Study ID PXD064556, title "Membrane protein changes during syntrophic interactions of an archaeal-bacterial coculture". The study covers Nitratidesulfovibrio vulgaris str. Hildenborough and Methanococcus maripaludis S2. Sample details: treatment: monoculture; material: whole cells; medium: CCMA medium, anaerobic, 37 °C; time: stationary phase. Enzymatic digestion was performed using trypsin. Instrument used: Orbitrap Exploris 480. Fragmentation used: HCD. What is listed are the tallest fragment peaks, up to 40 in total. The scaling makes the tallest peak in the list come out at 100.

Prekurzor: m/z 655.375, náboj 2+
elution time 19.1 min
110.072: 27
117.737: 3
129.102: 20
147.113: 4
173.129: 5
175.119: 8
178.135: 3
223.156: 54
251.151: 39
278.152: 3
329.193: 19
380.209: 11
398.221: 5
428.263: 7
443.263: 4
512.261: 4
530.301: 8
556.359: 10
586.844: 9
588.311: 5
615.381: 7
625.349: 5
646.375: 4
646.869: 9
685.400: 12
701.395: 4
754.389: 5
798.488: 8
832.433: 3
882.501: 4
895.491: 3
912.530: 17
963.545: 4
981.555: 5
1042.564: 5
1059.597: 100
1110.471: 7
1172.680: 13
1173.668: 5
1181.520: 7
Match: HIFNLEKVPGR [99%]
Molecular formula: C60H96N18O15; Calculated mass: 1308.7303 Da; Backbone bonds with an ion: 9 of 10; From protein: Conserved archaeal protein (MMP0083, Q6M135); Precursor neutral mass: 1308.735 Da; Residues the ladder does not order: P9-G10
Peak labels: 110.072: imm(H), 175.119: y1, 223.156: a2, 251.151: b2, 329.193: y3, 380.209: b3-H2O, 398.221: b3, 428.263: y4, 512.261: b4, 530.301: y9²⁺, 556.359: y5, 586.844: y10²⁺, 625.349: b5, 646.375: prec-H2O²⁺, 685.400: y6, 754.389: b6, 798.488: y7, 912.530: y8, 963.545: b8-H2O, 981.555: b8, 1042.564: y9-NH3, 1059.597: y9, 1172.680: y10